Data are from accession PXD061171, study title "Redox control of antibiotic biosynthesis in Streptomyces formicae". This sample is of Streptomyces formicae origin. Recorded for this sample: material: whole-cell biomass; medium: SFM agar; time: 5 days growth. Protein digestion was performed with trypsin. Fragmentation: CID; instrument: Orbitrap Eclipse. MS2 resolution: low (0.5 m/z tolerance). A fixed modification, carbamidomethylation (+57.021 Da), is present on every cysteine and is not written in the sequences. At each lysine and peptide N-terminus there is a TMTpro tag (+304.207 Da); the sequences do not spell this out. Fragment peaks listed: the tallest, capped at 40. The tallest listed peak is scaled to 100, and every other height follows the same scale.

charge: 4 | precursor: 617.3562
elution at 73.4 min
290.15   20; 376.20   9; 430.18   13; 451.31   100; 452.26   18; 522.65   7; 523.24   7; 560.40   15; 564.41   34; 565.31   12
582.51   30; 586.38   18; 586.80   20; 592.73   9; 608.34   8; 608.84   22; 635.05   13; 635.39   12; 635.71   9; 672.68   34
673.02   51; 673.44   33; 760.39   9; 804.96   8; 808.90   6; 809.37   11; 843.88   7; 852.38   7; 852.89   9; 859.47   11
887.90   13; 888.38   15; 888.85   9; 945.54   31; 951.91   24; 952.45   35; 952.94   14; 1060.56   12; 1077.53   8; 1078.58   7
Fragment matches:
451.31 y1 +K
564.41 y2 +L
804.96 y11++
760.39 b4
859.47 b5 +V
809.37 b11++
852.89 b12++ +S
888.38 b13++ +A
952.45 b14++ +Q
452.26 y1 13C
565.31 y2 13C
Call: QTPEVPLRPYMSAQLK (confidence 0.90)
Modifications: only the fixed ones
Chemical formula: C99[13C]14H186N24[15N]4O30S
Error: -0.2 ppm
Explained intensity: 36%
Source protein: Ferric nitrobindin-like protein (KY5_3785c, A0A291QBG2)
Protein's organism: Streptomyces formicae
Neutral mass: 2465.396 Da